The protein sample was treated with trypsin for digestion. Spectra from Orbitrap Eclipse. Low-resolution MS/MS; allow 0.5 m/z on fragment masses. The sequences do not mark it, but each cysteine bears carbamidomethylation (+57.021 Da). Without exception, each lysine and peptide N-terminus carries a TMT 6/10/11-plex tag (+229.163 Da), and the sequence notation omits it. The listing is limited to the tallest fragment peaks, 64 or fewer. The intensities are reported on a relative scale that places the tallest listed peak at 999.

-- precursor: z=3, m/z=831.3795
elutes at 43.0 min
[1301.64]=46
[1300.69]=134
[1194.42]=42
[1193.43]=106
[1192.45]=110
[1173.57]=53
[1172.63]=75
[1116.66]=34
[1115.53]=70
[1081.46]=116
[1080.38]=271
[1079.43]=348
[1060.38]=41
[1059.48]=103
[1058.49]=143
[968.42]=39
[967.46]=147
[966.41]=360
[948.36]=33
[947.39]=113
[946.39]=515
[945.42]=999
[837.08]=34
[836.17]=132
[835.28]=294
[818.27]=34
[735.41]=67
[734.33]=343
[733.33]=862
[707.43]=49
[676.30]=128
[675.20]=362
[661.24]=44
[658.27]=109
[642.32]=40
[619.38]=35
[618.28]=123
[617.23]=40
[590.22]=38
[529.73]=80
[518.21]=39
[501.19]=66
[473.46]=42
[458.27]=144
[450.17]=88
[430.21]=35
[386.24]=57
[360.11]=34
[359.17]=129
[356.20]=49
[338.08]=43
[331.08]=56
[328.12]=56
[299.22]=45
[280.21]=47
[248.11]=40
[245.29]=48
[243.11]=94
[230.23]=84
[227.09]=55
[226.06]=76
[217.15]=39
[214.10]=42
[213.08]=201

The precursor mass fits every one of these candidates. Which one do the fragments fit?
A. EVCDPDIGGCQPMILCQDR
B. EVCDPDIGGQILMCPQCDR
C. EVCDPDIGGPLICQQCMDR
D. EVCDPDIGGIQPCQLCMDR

B, sequence EVCDPDIGGQILMCPQCDR.

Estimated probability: 99%
Fragment ions: [(945.42, "b6"), (733.33, "b4"), (946.39, "b6 M+1"), (675.20, "y5"), (966.41, "y7"), (1079.43, "y8"), (734.33, "b4 M+1"), (835.28, "y6"), (1080.38, "y8 M+1"), (967.46, "y7 M+1"), (458.27, "b2"), (1058.49, "b7"), (1300.69, "b10"), (836.17, "y6 M+1"), (359.17, "b1"), (676.30, "y5 M+1"), (618.28, "b3"), (1192.45, "y9"), (658.27, "y5-NH3"), (1059.48, "b7 M+1"), (450.17, "y3"), (1172.63, "b9"), (1115.53, "b8"), (1173.57, "b9 M+1"), (707.43, "b11^2"), (1301.64, "b10 M+1"), (590.22, "a3"), (619.38, "b3 M+1"), (430.21, "a2"), (1116.66, "b8 M+1"), (360.11, "b1 M+1"), (818.27, "y6-NH3")]